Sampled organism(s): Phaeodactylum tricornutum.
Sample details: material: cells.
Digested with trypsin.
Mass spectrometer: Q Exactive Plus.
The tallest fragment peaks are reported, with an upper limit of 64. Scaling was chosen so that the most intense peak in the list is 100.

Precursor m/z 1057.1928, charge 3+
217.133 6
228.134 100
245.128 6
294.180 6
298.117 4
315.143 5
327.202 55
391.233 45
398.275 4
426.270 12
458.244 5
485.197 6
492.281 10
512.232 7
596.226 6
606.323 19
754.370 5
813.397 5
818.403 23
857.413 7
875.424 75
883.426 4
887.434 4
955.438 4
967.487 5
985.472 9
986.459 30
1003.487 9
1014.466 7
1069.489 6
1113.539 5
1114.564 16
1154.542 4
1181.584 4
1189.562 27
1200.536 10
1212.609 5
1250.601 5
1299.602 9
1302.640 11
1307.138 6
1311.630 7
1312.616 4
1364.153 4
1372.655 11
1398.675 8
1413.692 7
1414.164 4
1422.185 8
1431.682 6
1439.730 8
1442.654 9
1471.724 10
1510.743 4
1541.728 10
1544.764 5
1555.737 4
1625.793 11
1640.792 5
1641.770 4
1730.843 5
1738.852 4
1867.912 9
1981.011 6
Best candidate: VQVVMNTEGRPLDADIELWQGPDNTPFK
Posterior probability: 0.99
Calculated monoisotopic mass: 3168.5550 Da | Intensity explained: 80% | Cleavages seen: 17 of 27 | Species: Phaeodactylum tricornutum
Interpreted peaks:
mz,ion
294.180,y2+
391.233,y3+
492.281,y4+
606.323,y5+
818.403,y7+
875.424,y8+
1003.487,y9+
1189.562,y10+
1302.640,y11+
1431.682,y12+
1544.764,y13+
1730.843,y15+
1307.138,y23++
1372.655,y24++
1422.185,y25++
1471.724,y26++
228.134,b2+
327.202,b3+
426.270,b4+
1114.564,b10+
1439.730,b13+
1625.793,b15+
813.397,b15++
1867.912,b17+
1981.011,b18+
857.413,y8-H2O+
985.472,y9-H2O+
986.459,y9-NH3+
1413.692,y12-H2O+
1641.770,y14-H2O+
1364.153,y24-NH3++
883.426,b8-H2O+
398.275,a4+
217.133,internal PF-CO
245.128,internal PF
315.143,internal WQ
458.244,internal QVVM
512.232,internal PLDAD